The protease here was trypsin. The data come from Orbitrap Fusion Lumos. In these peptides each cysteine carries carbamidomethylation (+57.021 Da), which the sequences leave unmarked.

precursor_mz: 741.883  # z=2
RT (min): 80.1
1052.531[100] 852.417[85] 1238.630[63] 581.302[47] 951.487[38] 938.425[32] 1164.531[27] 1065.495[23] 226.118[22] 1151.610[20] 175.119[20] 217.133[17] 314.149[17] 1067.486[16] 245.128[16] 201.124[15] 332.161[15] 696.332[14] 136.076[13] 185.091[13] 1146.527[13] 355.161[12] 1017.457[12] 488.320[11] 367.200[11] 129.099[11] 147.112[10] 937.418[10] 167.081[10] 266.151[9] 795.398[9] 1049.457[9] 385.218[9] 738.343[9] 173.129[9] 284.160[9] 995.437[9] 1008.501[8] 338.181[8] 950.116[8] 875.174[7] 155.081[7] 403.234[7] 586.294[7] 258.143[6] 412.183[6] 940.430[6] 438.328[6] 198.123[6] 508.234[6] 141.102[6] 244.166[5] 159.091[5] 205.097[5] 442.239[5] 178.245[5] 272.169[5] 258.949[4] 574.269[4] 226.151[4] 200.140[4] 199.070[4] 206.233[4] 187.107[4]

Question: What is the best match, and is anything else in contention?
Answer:
1) FPSVTVGVDGSVYR 99%

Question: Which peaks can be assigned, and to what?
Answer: 136.076 = imm Y, 167.081 = internal-PS-H2O, 173.129 = internal-VT-CO, 175.119 = y1, 185.091 = internal-PS, 187.107 = internal-SV, 201.124 = internal-VT, 217.133 = a2, 245.128 = b2, 258.143 = internal-TVG, 266.151 = internal-PSV-H2O, 284.160 = internal-PSV, 314.149 = b3-H2O, 332.161 = b3, 338.181 = y2, 581.302 = y5, 696.332 = y6, 795.398 = y7, 852.417 = y8, 951.487 = y9, 1052.531 = y10, 1151.610 = y11, 1238.630 = y12

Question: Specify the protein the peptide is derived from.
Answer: Phosphotransferase (g.27757, A0A1B6F4G1, Cuerna arida), residues 426 to 439; the same sequence is also encoded elsewhere (other genes: 3).